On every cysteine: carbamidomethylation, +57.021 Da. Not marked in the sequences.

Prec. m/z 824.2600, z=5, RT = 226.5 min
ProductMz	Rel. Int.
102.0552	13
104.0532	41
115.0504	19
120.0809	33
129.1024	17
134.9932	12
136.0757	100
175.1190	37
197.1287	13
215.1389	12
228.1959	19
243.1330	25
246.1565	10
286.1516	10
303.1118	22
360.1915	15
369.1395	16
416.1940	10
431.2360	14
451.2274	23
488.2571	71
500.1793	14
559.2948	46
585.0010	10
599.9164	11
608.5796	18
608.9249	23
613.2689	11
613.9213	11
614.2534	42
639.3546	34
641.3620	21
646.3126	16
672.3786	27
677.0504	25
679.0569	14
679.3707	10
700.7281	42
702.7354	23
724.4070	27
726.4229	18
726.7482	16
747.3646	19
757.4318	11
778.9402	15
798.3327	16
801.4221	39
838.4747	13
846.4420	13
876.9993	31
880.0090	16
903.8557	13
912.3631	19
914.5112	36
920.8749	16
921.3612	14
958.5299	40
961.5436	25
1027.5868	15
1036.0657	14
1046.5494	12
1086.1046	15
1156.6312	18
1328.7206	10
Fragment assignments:
102.0552,imm E
136.0757,imm Y
175.1190,y1+
197.1287,int. PV
215.1389,int. LT
243.1330,int. LE
246.1565,y2+
286.1516,int. ER
360.1915,int. PVY
431.2360,y4+
488.2571,y5+
559.2948,y6+
585.0010,b17+++
639.3546,b18+++
672.3786,y7+
677.0504,b19+++
700.7281,b20+++
724.4070,b21+++
757.4318,b22+++
778.9402,b15++
801.4221,y8+
876.9993,b17++
914.5112,y9+
958.5299,b18++
1027.5868,y10+
1036.0657,y20-NH3++
1086.1046,b21++
1156.6312,y11+
1328.7206,y13+
Potential peptides:
1) LLRKGNYAERVGAGAPVYLAAVLEYLTAEILELAGNAAR selected as M+1: 0.90
Mods: none; Formula: C186H303N51O54; Precursor neutral mass: 4116.264 Da (M+1 peak); Order taken from the database: L1-A15, P16-V17, L23-L26, T27-A28, N36-A37

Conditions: Species: Homo sapiens. The digest was prepared with trypsin. Fragmentation technique: HCD.